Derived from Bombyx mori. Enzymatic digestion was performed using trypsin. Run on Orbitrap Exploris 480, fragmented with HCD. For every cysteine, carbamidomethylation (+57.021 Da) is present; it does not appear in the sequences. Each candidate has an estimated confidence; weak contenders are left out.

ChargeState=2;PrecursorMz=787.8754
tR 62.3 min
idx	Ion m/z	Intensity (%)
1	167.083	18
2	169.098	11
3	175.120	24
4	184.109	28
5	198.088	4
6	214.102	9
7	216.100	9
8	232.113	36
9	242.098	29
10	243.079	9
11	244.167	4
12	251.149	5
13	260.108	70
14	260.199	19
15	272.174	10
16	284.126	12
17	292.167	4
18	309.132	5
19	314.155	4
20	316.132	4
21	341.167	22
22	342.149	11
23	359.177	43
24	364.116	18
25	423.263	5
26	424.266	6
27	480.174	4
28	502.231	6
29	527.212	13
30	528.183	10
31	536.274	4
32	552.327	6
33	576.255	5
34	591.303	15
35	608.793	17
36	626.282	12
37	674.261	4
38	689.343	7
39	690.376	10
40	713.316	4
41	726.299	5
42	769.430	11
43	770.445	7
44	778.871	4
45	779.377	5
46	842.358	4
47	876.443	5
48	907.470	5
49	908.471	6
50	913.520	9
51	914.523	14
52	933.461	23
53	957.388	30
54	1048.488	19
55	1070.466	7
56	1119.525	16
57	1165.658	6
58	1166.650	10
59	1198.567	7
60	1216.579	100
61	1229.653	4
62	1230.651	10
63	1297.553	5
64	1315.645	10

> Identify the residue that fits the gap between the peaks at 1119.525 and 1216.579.
Observed difference: 97.054. Matching residue: proline (P). Residue mass: 97.053.

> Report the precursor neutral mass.
In daltons, 1573.736, from (m/z − 1.00728) × 2.

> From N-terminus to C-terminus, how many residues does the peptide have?
15 residues long.

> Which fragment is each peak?
260.199  y2 +IK
591.303  y5 +SED
690.376  y6 +V
876.443  y8 +GE
933.461  y9 +G
1048.488  y10 +D
1119.525  y11 +A
1216.579  y12 +P
608.793  y12^2
1315.645  y13 +V
260.108  b2 +QM
359.177  b3 +V
1198.567  y12-H2O
242.098  b2-H2O
243.079  b2-NH3
341.167  b3-H2O
342.149  b3-NH3
1297.553  b13-H2O
232.113  a2
778.871  parent-H2O^2
169.098  int(PA)
284.126  int(PAD)
527.212  int(PADGGE)
779.377  parent-H2O^2 isotope

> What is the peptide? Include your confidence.
QMVPADGGEVSEDIK
Estimated confidence: high
Could also be: none close